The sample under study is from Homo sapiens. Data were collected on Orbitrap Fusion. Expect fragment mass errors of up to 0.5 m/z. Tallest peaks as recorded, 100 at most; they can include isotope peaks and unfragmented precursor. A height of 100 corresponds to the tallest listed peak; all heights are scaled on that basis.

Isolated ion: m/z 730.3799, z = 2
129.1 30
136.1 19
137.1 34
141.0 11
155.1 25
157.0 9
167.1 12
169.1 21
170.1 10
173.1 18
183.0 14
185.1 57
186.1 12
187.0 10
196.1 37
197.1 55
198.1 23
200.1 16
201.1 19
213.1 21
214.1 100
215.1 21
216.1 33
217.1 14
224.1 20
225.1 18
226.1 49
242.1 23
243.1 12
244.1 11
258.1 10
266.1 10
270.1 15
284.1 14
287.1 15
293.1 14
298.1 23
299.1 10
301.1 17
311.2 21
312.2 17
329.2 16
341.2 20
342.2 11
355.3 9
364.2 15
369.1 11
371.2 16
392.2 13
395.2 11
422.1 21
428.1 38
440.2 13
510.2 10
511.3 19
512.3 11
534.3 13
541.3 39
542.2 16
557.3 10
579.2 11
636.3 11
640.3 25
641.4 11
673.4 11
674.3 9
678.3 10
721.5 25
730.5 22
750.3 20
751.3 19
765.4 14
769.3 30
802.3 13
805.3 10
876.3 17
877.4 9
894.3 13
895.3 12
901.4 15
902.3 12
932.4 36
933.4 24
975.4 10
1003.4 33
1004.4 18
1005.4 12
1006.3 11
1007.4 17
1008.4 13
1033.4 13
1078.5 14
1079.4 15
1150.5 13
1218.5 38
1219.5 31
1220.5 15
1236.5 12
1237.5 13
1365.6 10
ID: QISQAYEVLSDAK(+8.01) - 0.99
PTMs: a heavy SILAC label on K13
Chemical formula: C57[13C]6H102N14[15N]2O23
Monoisotopic mass: 1458.7446 Da
Intensity explained: 41%
Protein match: DnaJ homolog subfamily A member 1 (DNAJA1, P31689)
Residues: 47-59
Residues whose order the peaks leave open: Q1-I2
Peak identities:
136.1,imm. Y
137.1,y1-H2O
155.1,y1
214.1,a2
224.1,b2-H2O
226.1,y2
242.1,b2
301.1,a3
311.2,b3-H2O
329.2,b3
341.2,y3
428.1,y4
440.2,b4-NH3
510.2,b5-H2O
511.3,b5-NH3
541.3,y5
542.2,y5+i
640.3,y6
641.4,y6+i
721.5,prec-H2O^2
769.3,y7
802.3,b7-H2O
901.4,b8-H2O
932.4,y8
933.4,y8+i
1003.4,y9
1004.4,y9+i
1218.5,y11
1219.5,y11+i